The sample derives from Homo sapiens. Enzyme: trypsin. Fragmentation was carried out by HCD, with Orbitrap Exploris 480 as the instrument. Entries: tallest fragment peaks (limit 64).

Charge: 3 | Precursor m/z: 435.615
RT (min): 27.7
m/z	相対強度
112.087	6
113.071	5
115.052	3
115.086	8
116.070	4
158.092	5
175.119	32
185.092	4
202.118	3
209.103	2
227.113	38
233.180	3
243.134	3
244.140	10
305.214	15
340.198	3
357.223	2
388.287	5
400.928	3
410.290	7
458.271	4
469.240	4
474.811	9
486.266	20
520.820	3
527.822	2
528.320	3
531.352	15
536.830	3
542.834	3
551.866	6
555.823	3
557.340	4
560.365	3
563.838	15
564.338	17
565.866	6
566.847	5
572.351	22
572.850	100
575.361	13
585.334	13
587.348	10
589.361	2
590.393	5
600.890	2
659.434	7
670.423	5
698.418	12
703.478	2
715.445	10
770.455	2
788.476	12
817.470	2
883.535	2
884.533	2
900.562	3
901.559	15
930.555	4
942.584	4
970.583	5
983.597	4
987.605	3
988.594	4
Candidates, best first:
1. SRIEVLK[TMTpro]R (99%)
PTMs: a TMTpro tag on K7 | Formula: C51[13C]7H106N16[15N]2O15 | Monoisotopic mass: 1303.8261 Da | Backbone bonds with an ion: 6 of 7 | Source protein: Fibrinogen alpha chain (FGA, P02671) | Location: 136-143 | Measured neutral mass: 1303.823 Da | Order not fixed by the main ion series: S1-R2
Interpreted peaks: 112.087 immonium R-NH3, 158.092 y1-NH3, 175.119 y1, 227.113 b2-NH3, 244.140 b2, 305.214 cleaved tag, 340.198 b3-NH3, 357.223 b3, 410.290 y4(2+), 458.271 a4, 469.240 b4-NH3, 474.811 y5(2+), 486.266 b4, 531.352 y6(2+), 557.340 a5, 565.866 b7(2+), 585.334 b5, 590.393 y2-NH3, 600.890 y7-NH3(2+), 670.423 a6, 698.418 b6, 703.478 y3-NH3